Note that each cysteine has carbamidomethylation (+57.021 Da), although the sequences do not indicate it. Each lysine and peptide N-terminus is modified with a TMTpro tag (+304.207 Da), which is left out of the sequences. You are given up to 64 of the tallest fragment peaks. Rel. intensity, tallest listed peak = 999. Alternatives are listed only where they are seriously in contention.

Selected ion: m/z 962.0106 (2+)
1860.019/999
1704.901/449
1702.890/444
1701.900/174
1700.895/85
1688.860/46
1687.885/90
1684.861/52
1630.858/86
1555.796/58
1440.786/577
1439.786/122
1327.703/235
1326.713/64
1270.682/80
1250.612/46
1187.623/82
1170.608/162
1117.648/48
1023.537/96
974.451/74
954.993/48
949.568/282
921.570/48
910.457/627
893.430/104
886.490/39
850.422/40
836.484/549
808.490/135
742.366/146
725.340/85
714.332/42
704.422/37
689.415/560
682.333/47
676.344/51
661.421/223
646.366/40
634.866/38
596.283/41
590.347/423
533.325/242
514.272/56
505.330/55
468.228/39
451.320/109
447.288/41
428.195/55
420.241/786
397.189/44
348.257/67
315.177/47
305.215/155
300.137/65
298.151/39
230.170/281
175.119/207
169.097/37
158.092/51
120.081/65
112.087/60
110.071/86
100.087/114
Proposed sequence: DLGVFIPAPM[+15.9949]AQGMR (80%) or DLGVFIPAPMAQGM[+15.9949]R (20%)
The doubt is over which residue is modified.
Taxon: Homo sapiens
Observed mass: 1922.007 Da
Fragment matches under the best match:
112.087: imm(R-NH3)
120.081: imm(F)
158.092: y1-NH3
175.119: y1
305.215: whole tag
420.241: b1
505.330: a2
533.325: b2
590.347: b3
661.421: a4
689.415: b4
742.366: y7-CH4SO
808.490: a5
836.484: b5
910.457: y9-CH4SO
921.570: a6
949.568: b6
974.451: y9
1023.537: y10-CH4SO
1117.648: b8
1170.608: y11-CH4SO
1439.786: y14-CH4SO

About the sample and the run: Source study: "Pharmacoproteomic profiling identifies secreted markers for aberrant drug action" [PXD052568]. The sample derives from Homo sapiens. Experimental condition: strain: HepaRG. Digestion: trypsin.